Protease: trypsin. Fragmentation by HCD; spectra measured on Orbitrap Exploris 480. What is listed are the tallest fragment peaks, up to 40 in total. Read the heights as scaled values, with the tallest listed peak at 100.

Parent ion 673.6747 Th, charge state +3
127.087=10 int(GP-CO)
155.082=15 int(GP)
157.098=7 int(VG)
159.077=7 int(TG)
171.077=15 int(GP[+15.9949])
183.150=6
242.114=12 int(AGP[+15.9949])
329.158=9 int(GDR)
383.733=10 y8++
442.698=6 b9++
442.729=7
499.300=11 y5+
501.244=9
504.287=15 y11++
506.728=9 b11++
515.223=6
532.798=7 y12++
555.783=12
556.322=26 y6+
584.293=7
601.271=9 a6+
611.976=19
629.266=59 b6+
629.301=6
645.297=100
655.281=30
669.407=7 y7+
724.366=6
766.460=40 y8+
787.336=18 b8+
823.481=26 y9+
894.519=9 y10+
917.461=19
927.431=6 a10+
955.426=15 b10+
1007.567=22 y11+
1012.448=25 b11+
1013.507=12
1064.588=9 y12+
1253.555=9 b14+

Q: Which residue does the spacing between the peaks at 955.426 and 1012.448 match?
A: The spacing of 57.022 matches glycine (G), whose residue mass is 57.021.

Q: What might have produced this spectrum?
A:
1) NGDRGETGPAGP[+15.9949]AGPIGPVGAR | 90%

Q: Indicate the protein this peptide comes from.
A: Collagen type I alpha 1 chain (COL1A1, A0A8C8Y4U8, Panthera leo), residues 1060 to 1081 (other genes whose proteins hold it: 2).

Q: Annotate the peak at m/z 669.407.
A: The ion observed at m/z 669.407 is y7+. It represents the last 7 residues (IGPVGAR), charge 1+.

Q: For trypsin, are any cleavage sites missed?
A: 1 in total, after R4.